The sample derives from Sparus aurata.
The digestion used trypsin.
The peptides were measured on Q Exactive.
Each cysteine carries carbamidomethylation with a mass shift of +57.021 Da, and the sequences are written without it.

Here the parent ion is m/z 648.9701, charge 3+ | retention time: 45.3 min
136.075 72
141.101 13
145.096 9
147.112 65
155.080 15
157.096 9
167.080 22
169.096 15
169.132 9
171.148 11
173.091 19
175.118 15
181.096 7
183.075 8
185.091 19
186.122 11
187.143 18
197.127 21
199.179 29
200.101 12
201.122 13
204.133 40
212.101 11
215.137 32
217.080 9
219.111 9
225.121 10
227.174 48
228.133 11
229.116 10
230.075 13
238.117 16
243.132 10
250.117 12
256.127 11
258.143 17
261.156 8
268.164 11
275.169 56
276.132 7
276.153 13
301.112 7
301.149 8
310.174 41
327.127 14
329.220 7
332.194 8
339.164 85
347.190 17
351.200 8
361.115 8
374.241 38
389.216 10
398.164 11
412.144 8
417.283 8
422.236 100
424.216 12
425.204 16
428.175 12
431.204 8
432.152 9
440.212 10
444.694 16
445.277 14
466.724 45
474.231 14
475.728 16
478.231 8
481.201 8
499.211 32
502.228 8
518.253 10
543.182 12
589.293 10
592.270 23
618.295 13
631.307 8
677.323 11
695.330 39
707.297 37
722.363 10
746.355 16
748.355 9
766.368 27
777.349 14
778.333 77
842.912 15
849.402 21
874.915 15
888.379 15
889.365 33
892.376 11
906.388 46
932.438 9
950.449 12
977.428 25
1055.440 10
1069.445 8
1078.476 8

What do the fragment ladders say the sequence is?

The precursor appears at m/z 648.9701 with charge 3+; its neutral mass is 1943.888 Da.

y ions in order from the C-terminus, measured from water plus a proton (19.018):
y1 147.112: +128.094 = K
y2 276.153: +129.041 = E
y3 347.190: +71.037 = A
y4 478.231: +131.041 = M
y5 592.270: +114.039 = N
y6 707.297: +115.027 = D
y7 778.333: +71.036 = A
y8 906.388: +128.055 = Q
y9 977.428: +71.040 = A
y10 1078.476: +101.048 = T
From the last y ion to the intact peptide (MH+): 866.42 = a gap (residues unknown)

b series, N-terminal residue first, counted from a proton (1.007):
b2 169.096: +168.089 = a gap consistent with A + P
b4 398.164: +229.068 = a gap consistent with D + N
b5 499.211: +101.047 = T
b7 695.330: +196.119 = a gap consistent with P + V
b8 766.368: +71.038 = A

b 766.368 plus y 1078.476 differs from the neutral mass plus two protons by 101.06 = T

So far the sequence reads {168.089}{229.068}T{196.119}ATTAQADNMAEK, with masses in place of the unread parts.

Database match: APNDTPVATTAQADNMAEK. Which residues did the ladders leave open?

168.089 Da is AP, whose residues add up to 168.090.
229.068 Da is ND, whose residues add up to 229.070.
196.119 Da is PV, whose residues add up to 196.121.
Its calculated mass is 1943.889 Da, and the precursor gives 1943.888.

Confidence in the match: 0.99
Explained peaks: 141.101 is a2; 147.112 is y1; 169.096 is b2; 258.143 is y2-18; 268.164 is int(PVA); 276.153 is y2; 301.112 is int(ADN); 301.149 is int(TAQ); 327.127 is int(PND); 347.190 is y3; 361.115 is int(DNM); 398.164 is b4; 428.175 is int(PNDT); 432.152 is int(ADNM); 444.694 is y8-18(2+); 478.231 is y4; 481.201 is b5-18; 499.211 is b5; 592.270 is y5; 677.323 is b7-18; 695.330 is b7; 707.297 is y6; 748.355 is b8-18; 766.368 is b8; 778.333 is y7; 849.402 is b9-18; 888.379 is y8-18; 889.365 is y8-17; 906.388 is y8; 950.449 is b10-18; 977.428 is y9; 1078.476 is y10
Probably co-isolated: EIYDGMAAGENK (2+, m/z 649.29): 243.132 is b2; 261.156 is y2; 518.253 is y5; 589.293 is y6; 777.349 is y8; 892.376 is y9; 1055.440 is y10